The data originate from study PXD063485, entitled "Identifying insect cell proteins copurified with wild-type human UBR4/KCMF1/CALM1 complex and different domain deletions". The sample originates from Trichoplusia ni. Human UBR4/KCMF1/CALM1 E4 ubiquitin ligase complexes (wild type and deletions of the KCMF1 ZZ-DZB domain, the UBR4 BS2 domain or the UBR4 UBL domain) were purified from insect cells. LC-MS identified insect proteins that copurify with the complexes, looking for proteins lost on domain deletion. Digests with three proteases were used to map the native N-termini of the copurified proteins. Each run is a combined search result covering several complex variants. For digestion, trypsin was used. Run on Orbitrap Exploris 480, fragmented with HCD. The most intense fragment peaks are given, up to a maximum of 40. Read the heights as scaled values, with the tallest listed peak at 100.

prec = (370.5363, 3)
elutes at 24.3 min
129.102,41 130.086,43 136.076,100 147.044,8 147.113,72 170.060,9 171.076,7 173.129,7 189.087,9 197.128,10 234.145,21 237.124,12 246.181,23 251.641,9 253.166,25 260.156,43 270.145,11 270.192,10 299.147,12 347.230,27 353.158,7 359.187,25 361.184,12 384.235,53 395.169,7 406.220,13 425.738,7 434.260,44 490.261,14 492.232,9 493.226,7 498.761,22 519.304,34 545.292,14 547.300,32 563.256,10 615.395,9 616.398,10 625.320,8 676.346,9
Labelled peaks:
m/z 147.113: y1+
m/z 246.181: y2+
m/z 347.230: y3+
m/z 434.260: y4+
m/z 498.761: y8++
m/z 270.192: b2+
m/z 384.235: b3+
m/z 547.300: b4+
m/z 676.346: b5+
m/z 129.102: y1-H2O+
m/z 130.086: y1-NH3+
m/z 545.292: y5-H2O+
m/z 253.166: b2-NH3+
m/z 519.304: a4+
m/z 171.076: ST-H2O internal
m/z 189.087: ST internal
m/z 563.256: RNYE internal
m/z 136.076: Imm-Y
Call: IRNYESTVK [firm, 99%]
Modified residues: none; Elemental formula: C48H80N14O16; Theoretical neutral mass: 1108.5877 Da; Precursor mass error: -0.5 ppm; Matched intensity: 68%; Source protein: DNA repair protein RAD50 (LOC113498435, A0A7E5W0S4); Neutral mass: 1108.587 Da; Residues whose order the peaks leave open: none